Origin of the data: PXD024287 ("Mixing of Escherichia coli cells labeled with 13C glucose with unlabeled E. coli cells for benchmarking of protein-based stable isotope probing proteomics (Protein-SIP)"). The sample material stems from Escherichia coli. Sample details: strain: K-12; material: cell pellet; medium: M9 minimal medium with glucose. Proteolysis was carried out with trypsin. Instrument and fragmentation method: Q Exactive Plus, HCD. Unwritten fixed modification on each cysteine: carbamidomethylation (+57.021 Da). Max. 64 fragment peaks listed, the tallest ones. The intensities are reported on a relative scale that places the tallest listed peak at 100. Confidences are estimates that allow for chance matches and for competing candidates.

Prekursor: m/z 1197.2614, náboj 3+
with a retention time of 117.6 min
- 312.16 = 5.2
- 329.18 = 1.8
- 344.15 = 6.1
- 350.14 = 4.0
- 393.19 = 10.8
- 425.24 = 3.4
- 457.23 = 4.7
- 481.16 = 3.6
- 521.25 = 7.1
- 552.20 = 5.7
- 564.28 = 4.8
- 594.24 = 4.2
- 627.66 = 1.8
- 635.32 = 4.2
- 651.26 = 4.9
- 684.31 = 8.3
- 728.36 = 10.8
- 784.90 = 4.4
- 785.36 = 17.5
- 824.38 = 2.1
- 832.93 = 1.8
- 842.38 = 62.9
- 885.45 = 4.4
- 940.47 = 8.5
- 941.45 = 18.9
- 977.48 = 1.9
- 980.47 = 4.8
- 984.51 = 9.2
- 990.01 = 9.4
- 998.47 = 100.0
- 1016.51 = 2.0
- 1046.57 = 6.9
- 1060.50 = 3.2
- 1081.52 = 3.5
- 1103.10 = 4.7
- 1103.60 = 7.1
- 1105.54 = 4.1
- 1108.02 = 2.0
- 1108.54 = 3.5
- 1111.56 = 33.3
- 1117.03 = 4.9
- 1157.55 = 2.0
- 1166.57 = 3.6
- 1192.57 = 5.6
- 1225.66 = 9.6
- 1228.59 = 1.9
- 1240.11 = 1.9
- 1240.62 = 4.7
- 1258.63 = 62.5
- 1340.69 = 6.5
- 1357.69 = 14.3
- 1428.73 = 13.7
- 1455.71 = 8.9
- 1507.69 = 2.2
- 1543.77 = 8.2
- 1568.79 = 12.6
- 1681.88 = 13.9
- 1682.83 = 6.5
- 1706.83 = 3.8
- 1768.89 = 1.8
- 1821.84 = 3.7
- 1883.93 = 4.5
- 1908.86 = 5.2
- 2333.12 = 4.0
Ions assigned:
m/z 393.19: y3
m/z 521.25: y4
m/z 684.31: y5
m/z 785.36: y6
m/z 842.38: y7
m/z 941.45: y8
m/z 998.47: y9
m/z 1111.56: y10
m/z 1258.63: y11
m/z 1357.69: y12
m/z 1428.73: y13
m/z 1543.77: y14
m/z 1706.83: y15
m/z 1821.84: y16
m/z 329.18: b3
m/z 885.45: b8
m/z 984.51: b9
m/z 1225.66: b11
m/z 1340.69: b12
m/z 1455.71: b13
m/z 728.36: b13^2
m/z 1568.79: b14
m/z 784.90: b14^2
m/z 1681.88: b15
m/z 1768.89: b16
m/z 1883.93: b17
m/z 1081.52: b19^2
m/z 1117.03: b20^2
m/z 1166.57: b21^2
m/z 1240.11: b22^2
m/z 824.38: y7-H2O
m/z 980.47: y9-H2O
m/z 1240.62: y11-H2O
m/z 312.16: b3-NH3
m/z 832.93: b15-NH3^2
m/z 1108.02: b20-H2O^2
m/z 1157.55: b21-H2O^2
m/z 344.15: internal-LDD
m/z 350.14: internal-YDA
m/z 457.23: internal-LDDL
m/z 481.16: internal-SDYD
Likeliest peptide: LNTEVGRDVQLDDLLSDYDAVFLGVGTYQSMR
Match confidence: highly likely
Molecular formula: C156H245N41O54S | Intensity explained: 83% | Source protein: Glutamate synthase [NADPH] small chain (gltD, P09832) | Taxon: Escherichia coli | Order taken from the database: L1-T3, E4-D8, Q10-L11, S30-R32